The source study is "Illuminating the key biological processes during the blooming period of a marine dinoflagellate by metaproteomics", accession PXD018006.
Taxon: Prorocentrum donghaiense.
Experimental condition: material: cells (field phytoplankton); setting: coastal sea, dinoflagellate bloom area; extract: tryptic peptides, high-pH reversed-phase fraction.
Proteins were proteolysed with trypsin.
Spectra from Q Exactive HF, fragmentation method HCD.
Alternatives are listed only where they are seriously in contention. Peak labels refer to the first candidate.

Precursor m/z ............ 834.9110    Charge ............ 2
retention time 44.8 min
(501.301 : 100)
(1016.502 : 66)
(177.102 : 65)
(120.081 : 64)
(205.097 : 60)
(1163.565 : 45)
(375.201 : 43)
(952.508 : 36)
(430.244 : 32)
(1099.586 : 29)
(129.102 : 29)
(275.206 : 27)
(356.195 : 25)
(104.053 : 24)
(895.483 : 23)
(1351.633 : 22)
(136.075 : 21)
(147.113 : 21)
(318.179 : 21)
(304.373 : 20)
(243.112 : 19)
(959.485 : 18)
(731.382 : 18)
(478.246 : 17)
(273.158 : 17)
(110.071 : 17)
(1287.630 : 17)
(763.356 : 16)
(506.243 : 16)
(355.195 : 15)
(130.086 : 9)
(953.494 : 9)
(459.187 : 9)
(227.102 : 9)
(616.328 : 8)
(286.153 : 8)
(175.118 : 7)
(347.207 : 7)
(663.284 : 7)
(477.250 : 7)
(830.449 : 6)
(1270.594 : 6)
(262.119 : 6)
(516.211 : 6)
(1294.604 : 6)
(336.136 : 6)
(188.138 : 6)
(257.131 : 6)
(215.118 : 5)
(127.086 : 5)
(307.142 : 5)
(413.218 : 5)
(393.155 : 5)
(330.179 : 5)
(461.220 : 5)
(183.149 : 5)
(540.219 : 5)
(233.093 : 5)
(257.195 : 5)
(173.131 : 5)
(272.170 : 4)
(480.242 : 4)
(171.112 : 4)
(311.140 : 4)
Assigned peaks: y4 (501.301); y9 (1016.502); a2 (177.102); F immonium (120.081); b2 (205.097); y10 (1163.565); b4 (375.201); y9-CH4SO (952.508); y1-H2O (129.102); y2 (275.206); M immonium (104.053); y8-CH4SO (895.483); y12 (1351.633); y1 (147.113); b3 (318.179); y8 (959.485); a5 (478.246); y12-CH4SO (1287.630); y6 (763.356); b5 (506.243); internal PEK (355.195); y1-NH3 (130.086); internal PVM(ox)D (459.187); internal PE (227.102); y5 (616.328); a4 (347.207); y11 (1294.604); internal GMF (336.136); internal GMFG (393.155); y2-H2O (257.195); y8(2+) (480.242); internal LG (171.112)
Peptide: GFLGMFGPVM(ox)DPEKK [0.99]
Calculated monoisotopic mass: 1667.8051 Da | Precursor mass error: +1.4 ppm | Matched intensity: 71% | Bonds covered: 11 of 14 | Precursor neutral mass: 1667.807 Da